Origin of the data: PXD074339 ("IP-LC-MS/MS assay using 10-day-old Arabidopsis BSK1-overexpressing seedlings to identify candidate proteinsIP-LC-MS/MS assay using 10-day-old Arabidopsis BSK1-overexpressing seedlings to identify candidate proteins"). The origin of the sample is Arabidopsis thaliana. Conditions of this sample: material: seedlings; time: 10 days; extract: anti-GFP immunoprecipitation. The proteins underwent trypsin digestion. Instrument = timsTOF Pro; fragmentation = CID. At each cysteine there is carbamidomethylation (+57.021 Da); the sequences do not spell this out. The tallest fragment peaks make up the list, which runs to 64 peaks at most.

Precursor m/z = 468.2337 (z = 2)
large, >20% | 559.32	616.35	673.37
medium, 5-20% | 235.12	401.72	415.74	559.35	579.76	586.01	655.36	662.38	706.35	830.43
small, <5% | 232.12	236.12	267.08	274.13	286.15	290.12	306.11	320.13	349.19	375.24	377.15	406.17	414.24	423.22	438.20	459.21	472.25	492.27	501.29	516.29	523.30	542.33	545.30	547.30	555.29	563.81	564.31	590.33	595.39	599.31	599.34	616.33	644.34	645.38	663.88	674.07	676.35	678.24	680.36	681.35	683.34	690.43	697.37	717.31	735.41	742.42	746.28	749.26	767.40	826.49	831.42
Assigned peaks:
mz,ion
375.24,y3
559.32,y5
616.35,y6
673.37,y7
320.13,b3
377.15,b4
655.36,y7-H2O
Call: DFGGPSLSR 0.95
PTMs: none
Theoretical neutral mass: 934.4508 Da
Precursor mass error: +2.1 ppm
Matched intensity: 46%
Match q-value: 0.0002
Precursor neutral mass: 934.453 Da